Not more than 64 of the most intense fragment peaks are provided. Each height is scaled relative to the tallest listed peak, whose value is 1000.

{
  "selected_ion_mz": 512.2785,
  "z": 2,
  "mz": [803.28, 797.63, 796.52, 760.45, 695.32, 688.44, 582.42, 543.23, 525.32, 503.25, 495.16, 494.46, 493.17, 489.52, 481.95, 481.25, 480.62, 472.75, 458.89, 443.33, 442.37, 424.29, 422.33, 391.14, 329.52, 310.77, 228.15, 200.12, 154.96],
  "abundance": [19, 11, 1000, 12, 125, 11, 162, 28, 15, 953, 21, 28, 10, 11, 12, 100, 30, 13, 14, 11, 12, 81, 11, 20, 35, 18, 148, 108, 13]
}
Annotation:
481.25 y4
582.42 y5 +T
695.32 y6 +I
796.52 y7 +T
228.15 b2 +[+57.0215]-GI
329.52 b3 +T
543.23 b5 +IT
424.29 b4-H2O
200.12 a2
503.25 p-H2O^2
797.63 y7 M+1
Top hit: [+57.0215]-GITITYNGK
Probability correct: 0.60
Lower-ranked matches: something else, 0.40
Observed mass: 1022.542 Da

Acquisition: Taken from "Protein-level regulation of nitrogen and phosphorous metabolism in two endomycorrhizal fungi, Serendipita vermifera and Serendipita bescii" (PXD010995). Sampled organism(s): Serendipita vermifera MAFF 305830. Experimental condition: method: 2D LC-MS/MS, LTQ Orbitrap. Protein cleavage by trypsin. Fragment tolerance: 0.5 m/z.